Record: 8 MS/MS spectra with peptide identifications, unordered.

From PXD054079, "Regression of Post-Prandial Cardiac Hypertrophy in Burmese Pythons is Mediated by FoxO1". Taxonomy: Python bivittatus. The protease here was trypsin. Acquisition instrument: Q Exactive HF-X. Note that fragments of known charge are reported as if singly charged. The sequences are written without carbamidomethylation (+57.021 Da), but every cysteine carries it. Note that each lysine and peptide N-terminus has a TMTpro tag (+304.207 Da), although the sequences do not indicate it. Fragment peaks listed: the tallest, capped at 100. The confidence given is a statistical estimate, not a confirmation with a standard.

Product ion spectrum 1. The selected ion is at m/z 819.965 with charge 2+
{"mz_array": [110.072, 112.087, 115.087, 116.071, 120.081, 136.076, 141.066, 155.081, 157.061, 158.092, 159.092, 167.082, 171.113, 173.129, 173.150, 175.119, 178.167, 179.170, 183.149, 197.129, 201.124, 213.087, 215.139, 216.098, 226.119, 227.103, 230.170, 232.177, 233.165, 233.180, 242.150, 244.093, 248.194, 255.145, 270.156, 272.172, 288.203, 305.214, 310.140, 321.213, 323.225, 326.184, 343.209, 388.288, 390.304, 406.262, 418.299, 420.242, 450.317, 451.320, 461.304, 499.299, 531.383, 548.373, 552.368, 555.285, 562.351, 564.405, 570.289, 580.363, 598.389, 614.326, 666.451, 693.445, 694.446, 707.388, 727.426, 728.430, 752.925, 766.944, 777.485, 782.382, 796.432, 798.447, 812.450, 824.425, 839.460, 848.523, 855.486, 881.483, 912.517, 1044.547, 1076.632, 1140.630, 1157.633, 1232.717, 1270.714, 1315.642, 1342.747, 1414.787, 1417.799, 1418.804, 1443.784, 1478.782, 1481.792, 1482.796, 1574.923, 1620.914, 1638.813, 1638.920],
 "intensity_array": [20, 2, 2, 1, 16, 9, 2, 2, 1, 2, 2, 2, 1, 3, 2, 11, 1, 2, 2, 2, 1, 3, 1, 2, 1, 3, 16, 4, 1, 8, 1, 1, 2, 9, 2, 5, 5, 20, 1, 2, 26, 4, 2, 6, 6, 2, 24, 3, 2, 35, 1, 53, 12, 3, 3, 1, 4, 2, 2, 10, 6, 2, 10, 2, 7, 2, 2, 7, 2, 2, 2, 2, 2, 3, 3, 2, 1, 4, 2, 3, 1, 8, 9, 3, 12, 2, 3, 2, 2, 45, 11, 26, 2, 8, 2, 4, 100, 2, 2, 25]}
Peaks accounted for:
  175.119 y(1)
  272.172 y(2)
  343.209 y(3)
  499.299 y(5)
  614.326 y(6)
  798.447 y(8)
  418.299 b(1)
  531.383 b(2)
  694.446 b(3)
  912.517 b(5)
  1140.630 b(7)
  158.092 y(1)-NH3
  255.145 y(2)-NH3
  326.184 y(3)-NH3
  881.483 y(9)-CH4SO
  1044.547 y(10)-CH4SO
  1157.633 y(11)-CH4SO
  777.485 b(4)-CH4SO
  848.523 b(5)-CH4SO
  1076.632 b(7)-CH4SO
  1232.717 b(9)-CH4SO
  390.304 a(1)
  666.451 a(3)
  1638.920 precursor
  112.087 imm. R-NH3
  136.076 imm. Y
  305.214 intact tag
Proposed peptide: LLYM(+15.99)AIDGVAPR
Estimated probability: 99%

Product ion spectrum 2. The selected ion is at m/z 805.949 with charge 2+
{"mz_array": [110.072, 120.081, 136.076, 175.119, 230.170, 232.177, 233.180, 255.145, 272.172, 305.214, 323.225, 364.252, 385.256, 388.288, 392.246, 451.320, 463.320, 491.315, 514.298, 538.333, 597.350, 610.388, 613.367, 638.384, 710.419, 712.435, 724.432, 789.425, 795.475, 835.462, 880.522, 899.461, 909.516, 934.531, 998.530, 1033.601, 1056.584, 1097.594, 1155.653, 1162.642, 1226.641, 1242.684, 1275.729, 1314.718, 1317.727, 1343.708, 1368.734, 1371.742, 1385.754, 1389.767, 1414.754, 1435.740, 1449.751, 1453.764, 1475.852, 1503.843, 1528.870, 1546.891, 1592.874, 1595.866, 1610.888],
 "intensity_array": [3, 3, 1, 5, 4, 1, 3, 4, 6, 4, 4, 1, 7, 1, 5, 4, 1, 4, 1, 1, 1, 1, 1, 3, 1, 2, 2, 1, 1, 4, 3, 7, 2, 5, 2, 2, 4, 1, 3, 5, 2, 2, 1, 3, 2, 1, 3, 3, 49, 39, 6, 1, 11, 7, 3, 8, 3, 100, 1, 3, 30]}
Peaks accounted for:
  175.119 y(1)
  272.172 y(2)
  385.256 y(3)
  514.298 y(4)
  613.367 y(5)
  712.435 y(6)
  392.246 b(1)
  491.315 b(2)
  638.384 b(3)
  899.461 b(5)
  998.530 b(6)
  1097.594 b(7)
  1226.641 b(8)
  255.145 y(2)-NH3
  795.475 y(7)-CH4SO
  909.516 y(8)-CH4SO
  1056.584 y(9)-CH4SO
  1155.653 y(10)-CH4SO
  835.462 b(5)-CH4SO
  934.531 b(6)-CH4SO
  1033.601 b(7)-CH4SO
  1162.642 b(8)-CH4SO
  1275.729 b(9)-CH4SO
  364.252 a(1)
  463.320 a(2)
  610.388 a(3)
  1610.888 precursor
  120.081 imm. F
  305.214 intact tag
Proposed peptide: SVFNM(+15.99)VVEIPR
Estimated probability: 90%

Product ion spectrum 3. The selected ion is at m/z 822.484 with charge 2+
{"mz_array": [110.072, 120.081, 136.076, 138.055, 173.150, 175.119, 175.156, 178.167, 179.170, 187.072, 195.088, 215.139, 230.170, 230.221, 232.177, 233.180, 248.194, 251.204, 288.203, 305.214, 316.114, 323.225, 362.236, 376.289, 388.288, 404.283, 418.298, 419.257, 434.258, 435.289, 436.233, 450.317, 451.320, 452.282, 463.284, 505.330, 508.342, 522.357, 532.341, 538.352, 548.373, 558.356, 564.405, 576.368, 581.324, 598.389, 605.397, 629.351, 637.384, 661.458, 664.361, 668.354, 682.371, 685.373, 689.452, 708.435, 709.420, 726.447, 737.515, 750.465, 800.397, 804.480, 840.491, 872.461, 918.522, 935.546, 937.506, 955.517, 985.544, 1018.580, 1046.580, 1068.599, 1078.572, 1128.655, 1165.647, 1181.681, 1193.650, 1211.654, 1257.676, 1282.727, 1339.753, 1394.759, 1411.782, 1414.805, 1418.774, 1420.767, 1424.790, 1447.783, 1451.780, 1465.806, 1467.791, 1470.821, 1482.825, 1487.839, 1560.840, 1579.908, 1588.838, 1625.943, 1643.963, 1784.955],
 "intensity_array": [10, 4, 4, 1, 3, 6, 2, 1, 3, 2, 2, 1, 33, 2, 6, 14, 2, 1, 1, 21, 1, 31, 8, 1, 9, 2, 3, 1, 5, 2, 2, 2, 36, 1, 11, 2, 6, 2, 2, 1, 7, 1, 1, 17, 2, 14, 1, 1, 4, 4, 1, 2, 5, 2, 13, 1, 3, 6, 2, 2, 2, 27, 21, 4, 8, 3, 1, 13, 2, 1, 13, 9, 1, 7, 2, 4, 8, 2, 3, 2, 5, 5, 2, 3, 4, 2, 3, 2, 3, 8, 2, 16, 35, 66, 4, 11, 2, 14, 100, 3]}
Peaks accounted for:
  451.320 y(1)
  598.389 y(2)
  726.447 y(3)
  840.491 y(4)
  955.517 y(5)
  1068.599 y(6)
  1181.681 y(7)
  1282.727 y(8)
  362.236 b(1)
  463.284 b(2)
  576.368 b(3)
  689.452 b(4)
  804.480 b(5)
  918.522 b(6)
  1046.580 b(7)
  1193.650 b(8)
  708.435 y(3)-H2O
  709.420 y(3)-NH3
  937.506 y(5)-H2O
  558.356 b(3)-H2O
  435.289 a(2)
  548.373 a(3)
  661.458 a(4)
  1018.580 a(7)
  1165.647 a(8)
  1643.963 precursor
  120.081 imm. F
  305.214 intact tag
Proposed peptide: GTLIDNQFK
Estimated probability: 99%

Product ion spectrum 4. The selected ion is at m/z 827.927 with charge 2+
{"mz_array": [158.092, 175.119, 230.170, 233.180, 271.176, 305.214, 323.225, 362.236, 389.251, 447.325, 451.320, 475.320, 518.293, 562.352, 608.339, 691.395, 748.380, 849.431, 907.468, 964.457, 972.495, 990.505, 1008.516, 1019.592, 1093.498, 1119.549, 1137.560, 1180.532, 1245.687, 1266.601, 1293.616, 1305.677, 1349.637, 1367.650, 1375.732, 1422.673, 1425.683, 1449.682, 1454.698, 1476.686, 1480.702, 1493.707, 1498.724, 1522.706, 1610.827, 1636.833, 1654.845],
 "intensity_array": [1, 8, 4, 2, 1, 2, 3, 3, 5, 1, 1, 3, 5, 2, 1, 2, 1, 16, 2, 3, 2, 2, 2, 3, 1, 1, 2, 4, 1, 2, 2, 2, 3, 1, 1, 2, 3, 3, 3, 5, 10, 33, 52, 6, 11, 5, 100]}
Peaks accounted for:
  175.119 y(1)
  389.251 y(3)
  518.293 y(4)
  748.380 y(6)
  849.431 y(7)
  964.457 y(8)
  1093.498 y(9)
  1180.532 y(10)
  1293.616 y(11)
  362.236 b(1)
  475.320 b(2)
  562.352 b(3)
  691.395 b(4)
  907.468 b(6)
  1008.516 b(7)
  1137.560 b(8)
  1266.601 b(9)
  1367.650 b(10)
  158.092 y(1)-NH3
  271.176 y(2)-NH3
  990.505 b(7)-H2O
  1119.549 b(8)-H2O
  1349.637 b(10)-H2O
  447.325 a(2)
  1654.845 precursor
  305.214 intact tag
Proposed peptide: GLSEDTTEETLR
Estimated probability: 99%

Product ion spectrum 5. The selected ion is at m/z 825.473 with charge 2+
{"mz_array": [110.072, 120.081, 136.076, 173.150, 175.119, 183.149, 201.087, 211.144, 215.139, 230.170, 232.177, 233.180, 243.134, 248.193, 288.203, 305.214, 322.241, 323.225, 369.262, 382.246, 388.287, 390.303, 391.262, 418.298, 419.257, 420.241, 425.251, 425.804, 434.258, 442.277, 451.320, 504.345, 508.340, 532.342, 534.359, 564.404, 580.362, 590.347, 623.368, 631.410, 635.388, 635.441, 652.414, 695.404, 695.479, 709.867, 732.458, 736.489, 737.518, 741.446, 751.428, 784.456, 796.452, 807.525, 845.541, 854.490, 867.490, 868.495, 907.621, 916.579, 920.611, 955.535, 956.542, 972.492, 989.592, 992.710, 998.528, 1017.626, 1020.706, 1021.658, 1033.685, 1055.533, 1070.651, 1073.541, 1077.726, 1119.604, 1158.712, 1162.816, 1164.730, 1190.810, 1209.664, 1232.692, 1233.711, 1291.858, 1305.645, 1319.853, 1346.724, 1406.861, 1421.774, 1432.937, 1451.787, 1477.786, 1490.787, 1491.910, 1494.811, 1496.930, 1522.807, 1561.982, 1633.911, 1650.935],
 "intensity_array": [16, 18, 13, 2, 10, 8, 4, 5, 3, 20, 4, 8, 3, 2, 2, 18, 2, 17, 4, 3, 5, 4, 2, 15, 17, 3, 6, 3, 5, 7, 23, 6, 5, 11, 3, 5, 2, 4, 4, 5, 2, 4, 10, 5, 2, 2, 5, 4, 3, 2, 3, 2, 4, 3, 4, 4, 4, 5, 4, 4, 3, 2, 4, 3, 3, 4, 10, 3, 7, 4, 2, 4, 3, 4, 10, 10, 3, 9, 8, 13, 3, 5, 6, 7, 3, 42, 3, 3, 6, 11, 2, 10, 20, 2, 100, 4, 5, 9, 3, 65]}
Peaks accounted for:
  175.119 y(1)
  442.277 y(4)
  652.414 y(6)
  854.490 y(8)
  955.535 y(9)
  419.257 b(1)
  532.342 b(2)
  695.404 b(3)
  796.452 b(4)
  867.490 b(5)
  998.528 b(6)
  425.251 y(4)-NH3
  635.388 y(6)-NH3
  391.262 a(1)
  504.345 a(2)
  136.076 imm. Y
  305.214 intact tag
  868.495 b(5) M+1
Proposed peptide: NLYTAMPLPIGR
Estimated probability: 90%

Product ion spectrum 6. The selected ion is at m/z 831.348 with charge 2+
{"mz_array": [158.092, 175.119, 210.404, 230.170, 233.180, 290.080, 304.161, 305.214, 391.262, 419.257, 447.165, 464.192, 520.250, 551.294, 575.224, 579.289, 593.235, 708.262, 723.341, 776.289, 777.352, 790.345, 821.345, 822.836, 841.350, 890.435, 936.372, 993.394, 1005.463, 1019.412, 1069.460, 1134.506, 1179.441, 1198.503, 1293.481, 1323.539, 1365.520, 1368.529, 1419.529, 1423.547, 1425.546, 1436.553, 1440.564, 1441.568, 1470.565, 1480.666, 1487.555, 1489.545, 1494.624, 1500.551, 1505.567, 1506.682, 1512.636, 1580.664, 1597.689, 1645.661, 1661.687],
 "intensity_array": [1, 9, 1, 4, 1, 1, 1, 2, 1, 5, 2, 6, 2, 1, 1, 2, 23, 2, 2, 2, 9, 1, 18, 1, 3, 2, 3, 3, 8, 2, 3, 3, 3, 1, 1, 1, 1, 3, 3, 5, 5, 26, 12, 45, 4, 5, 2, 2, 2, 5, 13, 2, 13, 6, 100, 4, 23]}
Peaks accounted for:
  175.119 y(1)
  304.161 y(2)
  464.192 y(3)
  593.235 y(4)
  708.262 y(5)
  821.345 y(6)
  936.372 y(7)
  419.257 b(1)
  579.289 b(2)
  841.350 b(4)
  1069.460 b(6)
  1198.503 b(7)
  158.092 y(1)-NH3
  447.165 y(3)-NH3
  575.224 y(4)-H2O
  1019.412 y(8)-CH4SO
  1179.441 y(9)-CH4SO
  777.352 b(4)-CH4SO
  890.435 b(5)-CH4SO
  1005.463 b(6)-CH4SO
  1134.506 b(7)-CH4SO
  391.262 a(1)
  551.294 a(2)
  822.836 precursor-NH3^2
  1661.687 precursor
  305.214 intact tag
Proposed peptide: NCM(+15.99)DIDECER
Estimated probability: 99%

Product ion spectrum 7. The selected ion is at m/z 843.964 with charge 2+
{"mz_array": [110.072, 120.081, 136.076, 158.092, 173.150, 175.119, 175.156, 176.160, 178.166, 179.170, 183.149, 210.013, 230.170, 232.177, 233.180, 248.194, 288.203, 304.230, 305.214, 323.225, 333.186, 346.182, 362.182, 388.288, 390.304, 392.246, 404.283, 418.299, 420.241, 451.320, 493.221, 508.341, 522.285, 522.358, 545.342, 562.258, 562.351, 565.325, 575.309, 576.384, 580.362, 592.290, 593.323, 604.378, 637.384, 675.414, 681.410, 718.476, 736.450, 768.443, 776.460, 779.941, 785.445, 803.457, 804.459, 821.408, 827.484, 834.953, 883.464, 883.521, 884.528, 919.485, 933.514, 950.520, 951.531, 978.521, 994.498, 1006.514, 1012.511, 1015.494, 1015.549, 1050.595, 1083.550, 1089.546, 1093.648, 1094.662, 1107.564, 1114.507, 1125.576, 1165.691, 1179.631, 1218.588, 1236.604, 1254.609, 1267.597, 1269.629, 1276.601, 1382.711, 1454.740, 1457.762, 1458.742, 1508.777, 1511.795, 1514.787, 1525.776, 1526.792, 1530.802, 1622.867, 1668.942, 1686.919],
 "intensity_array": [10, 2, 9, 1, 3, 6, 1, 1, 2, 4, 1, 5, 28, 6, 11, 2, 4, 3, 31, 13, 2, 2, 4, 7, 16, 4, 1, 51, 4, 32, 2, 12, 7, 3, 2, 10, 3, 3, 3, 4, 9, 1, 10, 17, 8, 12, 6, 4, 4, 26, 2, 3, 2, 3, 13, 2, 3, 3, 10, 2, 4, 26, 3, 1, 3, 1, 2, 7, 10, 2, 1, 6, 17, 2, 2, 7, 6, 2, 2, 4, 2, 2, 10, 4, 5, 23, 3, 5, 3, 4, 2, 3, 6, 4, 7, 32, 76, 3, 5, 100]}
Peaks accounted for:
  451.320 y(1)
  580.362 y(2)
  681.410 y(3)
  768.443 y(4)
  883.464 y(5)
  1012.511 y(6)
  1083.550 y(7)
  1269.629 y(8)
  418.299 b(1)
  604.378 b(2)
  675.414 b(3)
  804.459 b(4)
  919.485 b(5)
  1006.514 b(6)
  1107.564 b(7)
  1236.604 b(8)
  562.351 y(2)-H2O
  994.498 y(6)-H2O
  1089.546 b(7)-H2O
  1218.588 b(8)-H2O
  390.304 a(1)
  576.384 a(2)
  776.460 a(4)
  978.521 a(6)
  834.953 precursor-H2O^2
  1686.919 precursor
  305.214 intact tag
Proposed peptide: LWAEDSTEK
Estimated probability: 99%

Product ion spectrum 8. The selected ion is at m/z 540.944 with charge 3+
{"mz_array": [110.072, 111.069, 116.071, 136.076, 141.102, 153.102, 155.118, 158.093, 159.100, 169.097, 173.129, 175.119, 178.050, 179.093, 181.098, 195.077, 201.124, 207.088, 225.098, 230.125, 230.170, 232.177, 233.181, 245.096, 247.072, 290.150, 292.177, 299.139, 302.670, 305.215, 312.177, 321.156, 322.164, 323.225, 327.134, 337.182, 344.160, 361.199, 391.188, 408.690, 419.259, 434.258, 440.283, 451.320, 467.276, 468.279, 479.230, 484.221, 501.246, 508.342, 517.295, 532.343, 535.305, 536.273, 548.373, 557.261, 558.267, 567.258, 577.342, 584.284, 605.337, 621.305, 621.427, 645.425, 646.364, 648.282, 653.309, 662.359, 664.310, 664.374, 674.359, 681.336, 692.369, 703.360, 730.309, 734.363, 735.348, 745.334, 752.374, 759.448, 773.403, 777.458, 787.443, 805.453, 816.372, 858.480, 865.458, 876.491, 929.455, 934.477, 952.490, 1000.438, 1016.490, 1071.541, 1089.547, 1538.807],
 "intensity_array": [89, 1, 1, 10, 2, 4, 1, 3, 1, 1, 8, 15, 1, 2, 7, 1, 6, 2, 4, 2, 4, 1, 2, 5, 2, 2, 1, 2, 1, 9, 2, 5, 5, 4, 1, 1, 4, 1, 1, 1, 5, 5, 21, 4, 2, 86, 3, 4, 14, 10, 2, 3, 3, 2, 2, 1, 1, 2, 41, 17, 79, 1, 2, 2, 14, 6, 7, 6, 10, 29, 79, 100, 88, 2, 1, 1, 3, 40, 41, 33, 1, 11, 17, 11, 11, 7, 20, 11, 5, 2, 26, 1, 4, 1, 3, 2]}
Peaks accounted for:
  175.119 y(1)
  501.246 y(3)
  648.282 y(4)
  745.334 y(5)
  816.372 y(6)
  408.690 y(6)^2
  929.455 y(7)
  1016.490 y(8)
  468.279 b(1)
  605.337 b(2)
  692.369 b(3)
  805.453 b(4)
  876.491 b(5)
  158.093 y(1)-NH3
  321.156 y(2)-NH3
  484.221 y(3)-NH3
  584.284 y(4)-CH4SO
  681.336 y(5)-CH4SO
  752.374 y(6)-CH4SO
  865.458 y(7)-CH4SO
  952.490 y(8)-CH4SO
  1089.547 y(9)-CH4SO
  674.359 b(3)-H2O
  787.443 b(4)-H2O
  858.480 b(5)-H2O
  440.283 a(1)
  577.342 a(2)
  664.374 a(3)
  777.458 a(4)
  141.102 internal AP-CO
  169.097 internal AP
  173.129 internal SL-CO
  201.124 internal SL
  207.088 internal HS-H2O
  225.098 internal HS
  245.096 internal PM(+15.99)
  299.139 internal YY-CO
  327.134 internal YY
  110.072 imm. H
  136.076 imm. Y
  305.215 intact tag
Proposed peptide: YHSLAPM(+15.99)YYR
Estimated probability: 99%